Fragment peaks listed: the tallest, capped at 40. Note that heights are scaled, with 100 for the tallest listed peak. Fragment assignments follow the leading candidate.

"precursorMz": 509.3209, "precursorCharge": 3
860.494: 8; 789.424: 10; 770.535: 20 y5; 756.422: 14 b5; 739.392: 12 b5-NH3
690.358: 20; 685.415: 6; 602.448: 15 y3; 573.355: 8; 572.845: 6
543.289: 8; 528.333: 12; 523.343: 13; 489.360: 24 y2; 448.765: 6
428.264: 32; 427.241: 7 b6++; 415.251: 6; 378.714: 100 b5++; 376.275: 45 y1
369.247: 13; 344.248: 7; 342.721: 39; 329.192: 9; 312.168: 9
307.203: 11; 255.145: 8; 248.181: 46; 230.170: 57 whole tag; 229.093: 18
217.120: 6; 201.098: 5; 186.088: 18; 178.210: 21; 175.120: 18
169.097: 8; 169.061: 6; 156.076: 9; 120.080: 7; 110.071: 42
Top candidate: [TMT6plex]-RPGTDPALLK[TMT6plex] (99%)
Formula: C63[13C]8H122N16[15N]2O18
Calculated mass: 1524.9394 Da
Precursor error: +1.0 ppm
Share of listed intensity explained: 40%
Bond coverage: 5 of 9
Observed mass: 1524.941 Da

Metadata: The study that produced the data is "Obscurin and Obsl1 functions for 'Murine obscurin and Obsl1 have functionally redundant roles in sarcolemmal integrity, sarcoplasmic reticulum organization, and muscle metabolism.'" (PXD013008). The material is from Mus musculus. Sample details: run type: fraction series; material: soleus muscle. The protein sample was treated with trypsin for digestion. Acquisition: HCD on LTQ Orbitrap Elite.